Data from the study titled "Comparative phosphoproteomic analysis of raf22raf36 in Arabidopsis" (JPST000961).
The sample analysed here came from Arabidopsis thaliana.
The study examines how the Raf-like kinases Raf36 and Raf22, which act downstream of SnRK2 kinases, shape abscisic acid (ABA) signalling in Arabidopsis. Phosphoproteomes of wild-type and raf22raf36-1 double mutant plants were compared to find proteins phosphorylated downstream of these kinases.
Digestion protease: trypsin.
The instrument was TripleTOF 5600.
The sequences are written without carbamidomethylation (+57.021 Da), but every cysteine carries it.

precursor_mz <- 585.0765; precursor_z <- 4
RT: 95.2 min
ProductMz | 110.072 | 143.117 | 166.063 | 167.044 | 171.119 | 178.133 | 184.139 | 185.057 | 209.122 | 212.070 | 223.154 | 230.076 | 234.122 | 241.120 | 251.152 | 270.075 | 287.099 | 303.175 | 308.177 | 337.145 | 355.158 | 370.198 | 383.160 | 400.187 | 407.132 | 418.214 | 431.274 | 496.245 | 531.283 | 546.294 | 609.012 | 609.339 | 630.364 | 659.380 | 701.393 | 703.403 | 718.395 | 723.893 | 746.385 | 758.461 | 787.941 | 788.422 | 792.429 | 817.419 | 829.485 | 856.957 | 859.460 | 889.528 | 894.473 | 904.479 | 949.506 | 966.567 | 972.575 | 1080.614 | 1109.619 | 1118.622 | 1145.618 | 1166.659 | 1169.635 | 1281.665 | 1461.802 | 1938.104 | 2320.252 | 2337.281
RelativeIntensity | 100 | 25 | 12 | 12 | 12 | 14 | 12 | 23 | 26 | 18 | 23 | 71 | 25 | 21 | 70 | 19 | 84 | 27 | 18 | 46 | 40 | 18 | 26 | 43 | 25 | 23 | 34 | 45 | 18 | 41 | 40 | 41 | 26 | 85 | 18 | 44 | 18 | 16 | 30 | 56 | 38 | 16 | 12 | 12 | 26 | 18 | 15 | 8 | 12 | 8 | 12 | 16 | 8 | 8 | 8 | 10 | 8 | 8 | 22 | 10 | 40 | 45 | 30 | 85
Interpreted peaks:
* 431.274 = y3 +RQK
* 546.294 = y4 +D
* 659.380 = y5 +I
* 758.461 = y6 +V
* 829.485 = y7 +A
* 966.567 = y8 +H
* 1461.802 = y12
* 787.941 = y13(2+) +I
* 609.012 = y15(3+) +LH
* 1938.104 = y16 +L
* 703.403 = y18(3+) +GL
* 230.076 = b2 +DN
* 287.099 = b3 +G
* 400.187 = b4 +L
* 1169.635 = b10
* 949.506 = y8-NH3
* 212.070 = b2-H2O
* 270.075 = b3-NH3
* 383.160 = b4-NH3
* 496.245 = b5-NH3
* 746.385 = b7-NH3
* 859.460 = b8-NH3
* 2337.281 = prec
* 223.154 = internal LH-CO
* 251.152 = internal LH
* 110.072 = imm. H
Hits:
1. DNGLLLHIHRAMHAVIDRQK - 99%
Calculated mass: 2336.2648 Da
Mass error: +5.2 ppm
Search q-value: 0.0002
Order not fixed by the main ion series: D1-N2, L6-H7, H9-R10, A11-M12, R18-K20